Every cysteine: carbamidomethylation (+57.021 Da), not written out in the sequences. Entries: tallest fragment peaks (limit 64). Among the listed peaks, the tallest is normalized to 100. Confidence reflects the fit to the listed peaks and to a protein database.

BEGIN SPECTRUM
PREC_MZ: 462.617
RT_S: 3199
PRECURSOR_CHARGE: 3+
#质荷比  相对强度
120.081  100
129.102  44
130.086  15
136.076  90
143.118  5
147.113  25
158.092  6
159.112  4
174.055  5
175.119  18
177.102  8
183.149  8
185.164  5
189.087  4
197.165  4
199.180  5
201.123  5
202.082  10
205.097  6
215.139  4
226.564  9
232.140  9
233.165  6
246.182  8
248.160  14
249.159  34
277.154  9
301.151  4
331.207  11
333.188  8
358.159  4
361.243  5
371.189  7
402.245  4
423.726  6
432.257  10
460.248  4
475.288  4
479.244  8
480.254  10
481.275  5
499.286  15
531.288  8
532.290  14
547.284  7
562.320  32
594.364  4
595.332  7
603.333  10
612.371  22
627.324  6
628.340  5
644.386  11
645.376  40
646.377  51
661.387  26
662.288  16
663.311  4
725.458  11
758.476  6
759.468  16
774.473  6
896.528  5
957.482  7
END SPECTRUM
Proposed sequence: KLQELLVSNITK, 99%
Modified residues: none | Molecular formula: C62H112N16O19 | Calculated mass: 1384.8290 Da | Matched intensity: 26% | Backbone bonds with an ion: 8 of 11 | From protein: Membrane carboxypeptidase (Penicillin-binding protein) (Ferpe_1140, H9UCJ8) | Stretches of unproven order: K1-E4
Explained peaks:
* 147.11 = y1
* 248.16 = y2
* 361.24 = y3
* 475.29 = y4
* 562.32 = y5
* 661.39 = y6
* 774.47 = y7
* 499.29 = b4
* 612.37 = b5
* 725.46 = b6
* 129.10 = y1-H2O
* 130.09 = y1-NH3
* 481.28 = b4-H2O
* 594.36 = b5-H2O
* 301.15 = int. VSN

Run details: Sample species: Fervidobacterium pennivorans DSM 9078. Sample details: strain: DSM 9078; genome: CP003260. Proteolysis: trypsin. Mass spectrometer: Orbitrap Exploris 480.